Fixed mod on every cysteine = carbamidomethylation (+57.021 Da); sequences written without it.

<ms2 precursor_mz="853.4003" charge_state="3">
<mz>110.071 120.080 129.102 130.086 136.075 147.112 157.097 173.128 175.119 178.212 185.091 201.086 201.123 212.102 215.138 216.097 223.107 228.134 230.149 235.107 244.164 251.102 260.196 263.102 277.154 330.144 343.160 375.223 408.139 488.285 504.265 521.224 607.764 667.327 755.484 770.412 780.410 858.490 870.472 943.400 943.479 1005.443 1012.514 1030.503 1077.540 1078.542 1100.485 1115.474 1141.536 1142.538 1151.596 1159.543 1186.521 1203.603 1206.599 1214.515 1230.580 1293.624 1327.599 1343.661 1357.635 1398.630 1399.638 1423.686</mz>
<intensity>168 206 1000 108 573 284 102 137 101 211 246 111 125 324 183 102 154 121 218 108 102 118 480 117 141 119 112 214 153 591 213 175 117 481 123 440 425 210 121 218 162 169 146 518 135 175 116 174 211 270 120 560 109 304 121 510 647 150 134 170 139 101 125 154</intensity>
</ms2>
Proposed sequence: NDKWTGW(ox)VPNIAESYLYEDIK at M+1 0.40; or N(deam)DKWTGW(ox)VPNIAESYLYEDIK 0.20; or NDKWTGW(ox)VPN(deam)IAESYLYEDIK 0.15; or NDKW(ox)TGWVPN(deam)IAESYLYEDIK 0.15
Observed mass: 2557.179 Da (M+1 peak)
Identified fragments, assuming the first:
129.10,y1-H2O
130.09,y1-NH3
136.08,Y immonium
147.11,y1
201.09,AE internal
212.10,PN internal
223.11,SY-CO internal
228.13,NI internal
251.10,SY internal
260.20,y2
277.15,YL internal
375.22,y3
408.14,YED internal
504.27,y4
521.22,LYED internal
607.76,b10 2+
667.33,y5
780.41,y6
943.48,y7
1012.51,y8-H2O
1030.50,y8
1100.49,b9
1141.54,y9-H2O
1142.54,y9-NH3
1159.54,y9
1230.58,y10
1343.66,y11

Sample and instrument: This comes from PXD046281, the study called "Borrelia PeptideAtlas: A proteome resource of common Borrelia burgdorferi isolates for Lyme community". Organism of origin: Borreliella burgdorferi.